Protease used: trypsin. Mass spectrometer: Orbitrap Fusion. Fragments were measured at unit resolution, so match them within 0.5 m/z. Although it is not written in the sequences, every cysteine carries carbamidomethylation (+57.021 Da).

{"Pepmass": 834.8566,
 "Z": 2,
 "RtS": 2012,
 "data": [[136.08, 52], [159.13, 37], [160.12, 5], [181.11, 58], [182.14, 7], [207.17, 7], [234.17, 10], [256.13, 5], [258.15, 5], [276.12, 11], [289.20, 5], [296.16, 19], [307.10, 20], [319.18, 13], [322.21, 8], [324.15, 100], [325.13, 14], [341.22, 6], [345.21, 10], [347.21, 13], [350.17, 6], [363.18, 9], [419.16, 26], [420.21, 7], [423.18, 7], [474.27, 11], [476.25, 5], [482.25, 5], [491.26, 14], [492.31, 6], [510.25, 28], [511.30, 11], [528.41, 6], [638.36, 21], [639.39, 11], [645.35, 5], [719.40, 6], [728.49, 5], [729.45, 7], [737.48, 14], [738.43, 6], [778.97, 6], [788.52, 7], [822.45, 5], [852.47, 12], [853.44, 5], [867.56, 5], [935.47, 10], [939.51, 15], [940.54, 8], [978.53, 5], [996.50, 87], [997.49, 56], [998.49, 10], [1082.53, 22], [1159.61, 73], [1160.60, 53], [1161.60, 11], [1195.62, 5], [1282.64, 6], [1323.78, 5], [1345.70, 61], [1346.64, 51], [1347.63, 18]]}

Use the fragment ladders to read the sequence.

The precursor ion at m/z 834.8566 carries charge 2+, so its neutral mass is 1667.699 Da.

From the C-terminus, the y series, with water plus one proton (19.018) as its origin:
y2 234.17: +215.15 = perhaps K/Q + S, or N + T (order unknown)
y3 363.18: +129.01 = E
y4 491.26: +128.08 = K/Q
y5 638.36: +147.10 = F
y6 737.48: +99.12 = V
y7 852.47: +114.99 = D
y8 939.51: +87.04 = S
y9 996.50: +56.99 = G
y10 1159.61: +163.11 = Y
y11 1345.70: +186.09 = W
Remainder from the last y ion to MH+: 323.01 = perhaps C(+57.02) + Y, or H + W (order unknown)

Reading from the N-terminal end, the b series starts at a proton (1.007):
b2 324.15: +323.14 = perhaps C(+57.02) + Y, or H + W (order unknown)
b3 510.25: +186.10 = W

From these steps alone: <323.14>WYGSDVF(K/Q)E<215.15>.

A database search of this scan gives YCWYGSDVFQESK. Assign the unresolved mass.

323.14 Da is YC(cam), whose residues add up to 323.094.
215.15 Da is SK, whose residues add up to 215.127.
The peptide's calculated mass is 1667.693 Da.

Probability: 99%
Ions assigned: 324.15 b2; 996.50 y9; 1159.61 y10; 1345.70 y11; 997.49 y9 isotope; 1160.60 y10 isotope; 1346.64 y11 isotope; 159.13 imm. W; 510.25 b3; 638.36 y5; 307.10 b2-17; 296.16 a2; 939.51 y8; 491.26 y4; 737.48 y6; 852.47 y7; 639.39 y5 isotope; 511.30 b3 isotope; 474.27 y4-17; 345.21 y3-18; 234.17 y2; 363.18 y3; 940.54 y8 isotope; 719.40 y6-18; 738.43 y6 isotope; 978.53 y9-18; 853.44 y7 isotope; 482.25 a3; 645.35 a4